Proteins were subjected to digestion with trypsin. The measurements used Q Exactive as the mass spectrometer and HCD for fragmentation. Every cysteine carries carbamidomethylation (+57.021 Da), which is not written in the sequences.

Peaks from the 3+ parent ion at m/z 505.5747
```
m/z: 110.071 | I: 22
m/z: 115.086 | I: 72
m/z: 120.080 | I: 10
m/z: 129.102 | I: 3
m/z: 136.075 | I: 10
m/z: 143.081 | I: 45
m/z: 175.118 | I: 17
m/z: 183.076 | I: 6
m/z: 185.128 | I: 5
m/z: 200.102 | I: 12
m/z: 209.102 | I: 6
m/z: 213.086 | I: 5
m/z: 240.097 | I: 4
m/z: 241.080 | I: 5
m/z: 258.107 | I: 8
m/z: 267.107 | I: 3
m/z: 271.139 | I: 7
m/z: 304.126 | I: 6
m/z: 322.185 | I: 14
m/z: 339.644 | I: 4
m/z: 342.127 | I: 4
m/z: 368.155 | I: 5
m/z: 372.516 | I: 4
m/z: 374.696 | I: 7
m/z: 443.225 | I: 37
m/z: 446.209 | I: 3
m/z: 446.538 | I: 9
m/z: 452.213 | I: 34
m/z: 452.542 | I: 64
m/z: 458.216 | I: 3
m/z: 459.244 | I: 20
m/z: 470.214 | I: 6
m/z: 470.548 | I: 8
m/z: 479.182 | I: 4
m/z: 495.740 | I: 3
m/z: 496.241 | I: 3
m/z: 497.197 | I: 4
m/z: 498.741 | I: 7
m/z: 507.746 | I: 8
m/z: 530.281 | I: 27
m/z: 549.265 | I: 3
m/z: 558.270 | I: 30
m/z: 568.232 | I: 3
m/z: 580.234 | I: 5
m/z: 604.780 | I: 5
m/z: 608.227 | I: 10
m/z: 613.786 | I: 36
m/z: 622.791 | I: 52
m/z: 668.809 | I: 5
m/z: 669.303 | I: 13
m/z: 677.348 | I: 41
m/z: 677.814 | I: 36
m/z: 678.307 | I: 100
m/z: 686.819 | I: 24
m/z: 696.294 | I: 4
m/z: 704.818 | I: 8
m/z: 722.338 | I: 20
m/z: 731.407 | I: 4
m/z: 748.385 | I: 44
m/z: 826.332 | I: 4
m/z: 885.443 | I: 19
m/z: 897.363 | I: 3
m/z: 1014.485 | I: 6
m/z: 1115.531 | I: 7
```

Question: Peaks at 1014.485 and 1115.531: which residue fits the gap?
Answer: The gap comes to 101.046. The residue that fits is threonine (T), residue mass 101.048.

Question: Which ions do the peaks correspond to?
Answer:
110.071,imm H
115.086,a2
120.080,imm F
143.081,b2
175.118,y1
200.102,internal AQ
209.102,internal HA
240.097,internal QE-H2O
258.107,internal QE
267.107,internal EH
271.139,b3
322.185,y2
368.155,internal TEH
374.696,y6 2+
443.225,y7 2+
458.216,y11 3+
459.244,y3
497.197,internal ETEH
498.741,y8-H2O 2+
507.746,y8 2+
530.281,y4
549.265,y9-H2O 2+
558.270,y9 2+
613.786,y10-H2O 2+
622.791,y10 2+
677.348,y5
677.814,y11-H2O 2+
678.307,y11-NH3 2+
686.819,y11 2+
722.338,y12 2+
748.385,y6
885.443,y7
1014.485,y8
1115.531,y9

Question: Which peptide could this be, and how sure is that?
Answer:
1. AAQETEHAFAHFR (confidence 0.99)